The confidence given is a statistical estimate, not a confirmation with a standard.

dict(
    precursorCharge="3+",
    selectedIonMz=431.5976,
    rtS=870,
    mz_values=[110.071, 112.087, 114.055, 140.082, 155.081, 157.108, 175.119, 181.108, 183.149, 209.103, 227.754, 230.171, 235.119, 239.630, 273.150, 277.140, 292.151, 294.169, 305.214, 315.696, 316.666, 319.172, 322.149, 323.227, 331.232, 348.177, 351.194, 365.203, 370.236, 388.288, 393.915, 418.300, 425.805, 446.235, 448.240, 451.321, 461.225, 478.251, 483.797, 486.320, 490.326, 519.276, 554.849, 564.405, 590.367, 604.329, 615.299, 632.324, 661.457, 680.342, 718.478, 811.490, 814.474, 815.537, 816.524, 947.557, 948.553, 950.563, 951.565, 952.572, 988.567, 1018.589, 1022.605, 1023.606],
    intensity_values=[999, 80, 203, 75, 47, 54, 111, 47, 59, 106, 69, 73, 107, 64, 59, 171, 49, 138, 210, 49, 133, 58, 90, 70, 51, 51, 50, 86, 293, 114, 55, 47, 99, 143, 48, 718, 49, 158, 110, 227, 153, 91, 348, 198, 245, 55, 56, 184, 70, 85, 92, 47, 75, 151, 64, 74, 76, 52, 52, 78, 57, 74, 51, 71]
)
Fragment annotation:
110.071: immonium H
451.321: y(1)
554.849: y(7)(2+)
370.236: y(7)(3+)
590.367: y(8)(2+)
486.320: y(6)(2+)
305.214: intact tag
114.055: b(1)
564.405: y(2)
632.324: b(6)
478.251: b(4)
815.537: y(5)
294.169: int HR
316.666: b(6)(2+)
209.103: int AH
718.478: y(4)
322.149: b(3)
365.203: int AHR
112.087: immonium R-NH3
661.457: y(3)
239.630: b(4)(2+)
615.299: b(6)-NH3
393.915: y(8)(3+)
604.329: a(6)
331.232: y(3)(2+)
461.225: b(4)-NH3
448.240: int HRPG
155.081: int PG
181.108: int AH-CO
Rank 1: (+42.01)-AAHRPGPLK(+304.21) (99%)
Modifications: acetylation on the N-terminus and a TMTpro tag on K9; Molecular formula: C52[13C]7H98N16[15N]2O14; Theoretical neutral mass: 1291.7685 Da; Backbone bonds with an ion: 8 of 8; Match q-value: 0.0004

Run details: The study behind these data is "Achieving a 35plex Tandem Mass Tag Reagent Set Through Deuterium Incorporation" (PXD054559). Derived from Homo sapiens. Protease used: trypsin. Precursor fragmentation: HCD.